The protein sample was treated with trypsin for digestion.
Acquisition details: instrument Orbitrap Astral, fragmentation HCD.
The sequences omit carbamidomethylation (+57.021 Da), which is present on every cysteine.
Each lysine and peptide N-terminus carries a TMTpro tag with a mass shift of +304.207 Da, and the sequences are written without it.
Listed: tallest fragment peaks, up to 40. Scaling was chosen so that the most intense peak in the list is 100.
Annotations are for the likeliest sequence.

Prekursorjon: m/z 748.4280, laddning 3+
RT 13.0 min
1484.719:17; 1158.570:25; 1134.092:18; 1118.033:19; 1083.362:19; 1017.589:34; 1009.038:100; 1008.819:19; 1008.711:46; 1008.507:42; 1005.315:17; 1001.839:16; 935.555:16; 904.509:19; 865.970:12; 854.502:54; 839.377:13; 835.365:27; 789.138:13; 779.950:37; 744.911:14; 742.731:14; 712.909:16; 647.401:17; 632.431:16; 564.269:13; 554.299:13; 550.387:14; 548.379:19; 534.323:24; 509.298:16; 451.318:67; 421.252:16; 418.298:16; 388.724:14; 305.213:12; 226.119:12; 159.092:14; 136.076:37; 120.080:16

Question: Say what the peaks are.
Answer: 451.318: y1, 550.387: y2, 935.555: y5, 534.323: b2, 647.401: b3, 904.509: b5, 1017.589: b6, 136.076: immonium Y, 159.092: immonium W, 305.213: cleaved tag

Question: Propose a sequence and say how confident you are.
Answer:
1. TQLEQLYQWAQVK - 0.99

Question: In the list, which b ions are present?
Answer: b2, b3, b5 and b6.

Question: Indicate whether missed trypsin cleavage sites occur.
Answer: Missed sites: 0.